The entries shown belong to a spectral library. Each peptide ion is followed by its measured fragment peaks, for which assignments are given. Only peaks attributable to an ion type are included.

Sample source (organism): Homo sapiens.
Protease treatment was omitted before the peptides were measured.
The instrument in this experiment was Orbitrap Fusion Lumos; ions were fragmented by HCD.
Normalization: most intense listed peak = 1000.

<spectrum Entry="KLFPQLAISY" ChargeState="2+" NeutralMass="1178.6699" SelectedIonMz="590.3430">
<mz>998.601 980.591 911.572 883.579 798.487 791.426 770.491 727.450 614.366 610.357 523.325 499.804 410.240 399.747 389.254 364.228 339.202 307.687 269.113 251.102 226.118 201.123 182.081 173.128 136.076 120.081</mz>
<intensity>188 54 600 108 840 66 77 273 209 59 179 56 289 70 188 100 156 91 1000 79 144 138 714 82 274 173</intensity>
<annotation>"b9" "b9-18" "b8" "a8" "b7" "y7" "a7" "b6" "b5" "int PQLAIS" "int PQLAI" "b9(2+)" "int PQLA" "b7(2+)" "b3" "b6(2+)" "int PQL" "b5(2+)" "y2" "y2-18" "int PQ" "int IS" "y1" "int IS-28" "Imm-Y" "Imm-F"</annotation>
</spectrum>
Estimated confidence: 0.99

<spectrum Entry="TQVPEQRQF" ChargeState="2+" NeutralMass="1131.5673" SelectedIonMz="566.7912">
<mz>903.469 804.400 787.374 665.326 578.305 452.239 402.703 329.182 230.113 166.086 120.081</mz>
<intensity>255 1000 34 229 85 27 89 123 637 62 53</intensity>
<annotation>"y7" "y6" "y6-17" "b6-18" "y4" "y7(2+)" "y6(2+)" "b3" "b2" "y1" "Imm-F"</annotation>
</spectrum>
Estimated confidence: 0.99

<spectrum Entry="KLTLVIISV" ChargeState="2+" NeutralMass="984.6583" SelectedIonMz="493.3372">
<mz>868.589 781.554 753.562 668.471 650.462 640.477 555.386 527.393 427.290 318.202 314.208 205.118 201.123 187.108 173.128 118.086</mz>
<intensity>74 425 103 960 85 126 419 85 148 78 121 1000 142 152 223 264</intensity>
<annotation>"b8" "b7" "a7" "b6" "b6-18" "a6" "b5" "a5" "int LTLV" "y3" "int TLV" "y2" "int IS" "y2-18" "int IS-28" "y1"</annotation>
</spectrum>
Estimated confidence: 0.99